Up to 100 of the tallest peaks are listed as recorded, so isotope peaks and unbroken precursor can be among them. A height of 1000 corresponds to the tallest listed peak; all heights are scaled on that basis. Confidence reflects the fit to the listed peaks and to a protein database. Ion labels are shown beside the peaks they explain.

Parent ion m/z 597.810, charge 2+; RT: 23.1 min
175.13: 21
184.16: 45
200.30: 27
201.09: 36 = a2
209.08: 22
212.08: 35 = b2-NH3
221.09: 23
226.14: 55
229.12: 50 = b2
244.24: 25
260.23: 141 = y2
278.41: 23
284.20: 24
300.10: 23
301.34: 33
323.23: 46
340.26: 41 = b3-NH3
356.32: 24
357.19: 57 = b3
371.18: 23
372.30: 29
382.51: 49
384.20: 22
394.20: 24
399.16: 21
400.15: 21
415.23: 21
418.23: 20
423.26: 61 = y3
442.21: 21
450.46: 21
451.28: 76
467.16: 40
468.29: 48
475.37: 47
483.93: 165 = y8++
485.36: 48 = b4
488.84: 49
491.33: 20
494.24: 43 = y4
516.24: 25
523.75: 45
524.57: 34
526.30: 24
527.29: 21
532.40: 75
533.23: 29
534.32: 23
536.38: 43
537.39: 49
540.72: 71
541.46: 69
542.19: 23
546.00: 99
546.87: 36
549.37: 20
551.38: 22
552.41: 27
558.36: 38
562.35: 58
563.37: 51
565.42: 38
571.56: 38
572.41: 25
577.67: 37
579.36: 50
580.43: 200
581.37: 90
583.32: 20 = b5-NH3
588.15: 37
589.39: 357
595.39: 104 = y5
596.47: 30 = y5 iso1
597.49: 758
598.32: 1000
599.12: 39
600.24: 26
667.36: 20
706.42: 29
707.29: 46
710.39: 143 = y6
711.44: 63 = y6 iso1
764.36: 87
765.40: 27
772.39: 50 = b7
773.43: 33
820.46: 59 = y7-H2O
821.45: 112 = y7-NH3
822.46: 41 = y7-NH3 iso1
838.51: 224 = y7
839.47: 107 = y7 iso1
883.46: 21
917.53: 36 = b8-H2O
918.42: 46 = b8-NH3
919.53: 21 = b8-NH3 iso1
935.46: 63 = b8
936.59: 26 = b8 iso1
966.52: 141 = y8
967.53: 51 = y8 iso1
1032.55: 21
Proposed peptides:
  NNKQDTAYLK (0.99)
Molecular formula: C51H83N15O18
Matched intensity: 30%
Bonds covered: 7 of 9
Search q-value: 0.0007
Observed mass: 1193.605 Da
Residues whose order the peaks leave open: L9-K10

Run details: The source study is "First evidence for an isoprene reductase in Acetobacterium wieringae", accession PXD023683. Conditions of this sample: organism: enrichment culture (Acetobacterium wieringae and Comamonas sp.); material: cells; medium: H2/bicarbonate minimal medium; treatment: isoprene; time: 10 days. Cleavage enzyme: trypsin. Instrument: Orbitrap Fusion Lumos (fragmentation by HCD). Fragments were measured at unit resolution, so match them within 0.5 m/z.